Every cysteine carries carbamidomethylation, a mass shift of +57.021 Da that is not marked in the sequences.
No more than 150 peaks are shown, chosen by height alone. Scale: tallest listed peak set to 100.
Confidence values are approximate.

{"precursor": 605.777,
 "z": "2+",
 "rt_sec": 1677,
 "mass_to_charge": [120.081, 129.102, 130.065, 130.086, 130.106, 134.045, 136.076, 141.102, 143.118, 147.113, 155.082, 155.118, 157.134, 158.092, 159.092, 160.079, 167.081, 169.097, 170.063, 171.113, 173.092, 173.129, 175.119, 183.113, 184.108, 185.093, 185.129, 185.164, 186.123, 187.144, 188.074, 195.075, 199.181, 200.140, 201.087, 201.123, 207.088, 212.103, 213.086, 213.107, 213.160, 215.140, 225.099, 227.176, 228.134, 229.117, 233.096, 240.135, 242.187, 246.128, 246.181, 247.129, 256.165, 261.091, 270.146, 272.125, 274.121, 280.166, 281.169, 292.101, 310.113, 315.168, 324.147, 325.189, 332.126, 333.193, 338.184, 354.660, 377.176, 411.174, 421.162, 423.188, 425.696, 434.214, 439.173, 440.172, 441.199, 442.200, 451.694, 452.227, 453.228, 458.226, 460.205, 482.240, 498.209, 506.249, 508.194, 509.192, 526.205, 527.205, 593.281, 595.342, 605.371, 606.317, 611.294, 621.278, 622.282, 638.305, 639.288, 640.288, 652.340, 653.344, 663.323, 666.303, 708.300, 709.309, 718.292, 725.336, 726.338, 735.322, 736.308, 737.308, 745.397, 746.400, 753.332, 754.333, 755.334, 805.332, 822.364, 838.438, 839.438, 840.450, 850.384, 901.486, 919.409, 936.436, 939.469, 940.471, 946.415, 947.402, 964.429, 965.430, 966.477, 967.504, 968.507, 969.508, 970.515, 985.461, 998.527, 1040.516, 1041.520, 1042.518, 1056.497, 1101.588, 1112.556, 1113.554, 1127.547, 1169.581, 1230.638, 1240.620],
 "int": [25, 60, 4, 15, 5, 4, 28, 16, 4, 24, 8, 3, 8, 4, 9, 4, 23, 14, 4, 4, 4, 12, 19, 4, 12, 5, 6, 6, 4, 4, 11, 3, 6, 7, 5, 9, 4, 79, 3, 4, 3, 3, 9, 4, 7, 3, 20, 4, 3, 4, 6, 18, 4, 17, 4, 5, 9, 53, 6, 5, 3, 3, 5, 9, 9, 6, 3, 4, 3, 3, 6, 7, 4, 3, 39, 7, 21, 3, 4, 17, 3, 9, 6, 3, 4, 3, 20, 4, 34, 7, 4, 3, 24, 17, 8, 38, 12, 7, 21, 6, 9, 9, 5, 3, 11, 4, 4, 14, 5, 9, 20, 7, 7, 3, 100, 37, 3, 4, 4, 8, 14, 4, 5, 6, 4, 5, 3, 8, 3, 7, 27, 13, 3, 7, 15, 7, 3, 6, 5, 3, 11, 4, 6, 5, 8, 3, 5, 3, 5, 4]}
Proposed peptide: DWHSLNPNID (99%)
Mods: none; Monoisotopic mass: 1209.5415 Da; Explained intensity: 37%; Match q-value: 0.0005
Matched peaks:
134.045: y1
159.092: imm W
229.117: y2-H2O
247.129: y2
274.121: a2
315.168: int. SLN
325.189: int. LNP
338.184: int. HSL
411.174: a3
421.162: b3-H2O
425.696: b7²⁺
439.173: b3
441.199: y4-NH3
442.200: y4-NH3 isotope
452.227: int. HSLN
453.228: int. HSLN isotope
458.226: y4
498.209: a4
508.194: b4-H2O
526.205: b4
527.205: b4 isotope
611.294: a5
621.278: b5-H2O
622.282: b5-H2O isotope
639.288: b5
640.288: b5 isotope
725.336: a6
726.338: a6 isotope
735.322: b6-H2O
736.308: b6-NH3
737.308: b6-NH3 isotope
753.332: b6
754.333: b6 isotope
755.334: b6 2nd isotope
850.384: b7
936.436: a8
946.415: b8-H2O
947.402: b8-NH3
964.429: b8
965.430: b8 isotope

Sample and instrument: The proteins were cleaved with trypsin. The measurements used Q Exactive HF as the mass spectrometer and HCD for fragmentation.